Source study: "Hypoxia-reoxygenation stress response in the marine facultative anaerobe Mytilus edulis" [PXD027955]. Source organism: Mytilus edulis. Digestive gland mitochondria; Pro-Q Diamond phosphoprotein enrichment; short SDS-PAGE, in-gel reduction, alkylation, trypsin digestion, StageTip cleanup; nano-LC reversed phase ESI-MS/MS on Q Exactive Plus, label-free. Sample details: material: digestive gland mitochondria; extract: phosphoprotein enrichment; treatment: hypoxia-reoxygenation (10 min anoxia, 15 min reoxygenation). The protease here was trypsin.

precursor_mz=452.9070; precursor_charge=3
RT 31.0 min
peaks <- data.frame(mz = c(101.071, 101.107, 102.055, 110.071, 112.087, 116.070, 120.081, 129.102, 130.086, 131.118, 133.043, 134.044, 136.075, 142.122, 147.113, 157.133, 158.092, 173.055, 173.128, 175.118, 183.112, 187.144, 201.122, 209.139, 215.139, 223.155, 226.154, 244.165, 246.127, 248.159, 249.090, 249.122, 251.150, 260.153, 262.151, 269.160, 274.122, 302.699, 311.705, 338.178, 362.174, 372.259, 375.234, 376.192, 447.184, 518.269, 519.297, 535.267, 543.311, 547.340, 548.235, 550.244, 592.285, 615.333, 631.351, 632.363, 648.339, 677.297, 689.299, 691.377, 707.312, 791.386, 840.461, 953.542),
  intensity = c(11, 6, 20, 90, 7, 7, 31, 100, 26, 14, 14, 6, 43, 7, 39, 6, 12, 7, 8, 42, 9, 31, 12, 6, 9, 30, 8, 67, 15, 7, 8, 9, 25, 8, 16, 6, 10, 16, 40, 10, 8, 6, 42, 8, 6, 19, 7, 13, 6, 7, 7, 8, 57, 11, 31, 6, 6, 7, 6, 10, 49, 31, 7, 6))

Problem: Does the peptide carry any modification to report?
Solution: Modified: yes (carbamidomethylation on C9).

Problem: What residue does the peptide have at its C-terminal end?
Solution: R = arginine.

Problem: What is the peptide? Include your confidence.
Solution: HIKGTIDGC(+57.02)LSR
ID confidence: secure, 99%

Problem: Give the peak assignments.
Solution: {"y1": 175.118, "y2": 262.151, "y3": 375.234, "y4": 535.267, "y5": 592.285, "y6": 707.312, "b2": 251.150, "b5^2": 269.160, "y1-NH3": 158.092, "y6-H2O": 689.299, "b5-H2O": 519.297, "b5-H2O^2": 260.153, "a2": 223.155, "K immonium": 101.107, "H immonium": 110.071, "R-NH3 immonium": 112.087, "C(cam) immonium": 133.043}

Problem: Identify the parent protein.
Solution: ATPeF0D (MEDL_6716, A0A8S3Q7P2), residues 30 to 41.

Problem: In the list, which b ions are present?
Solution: b2 and b5.

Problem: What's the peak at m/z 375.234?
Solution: The m/z 375.234 peak is y3, meaning the last 3 residues (LSR), charge 1+.

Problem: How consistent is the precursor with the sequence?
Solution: The computed m/z is 452.9066; the error is therefore +0.9 ppm.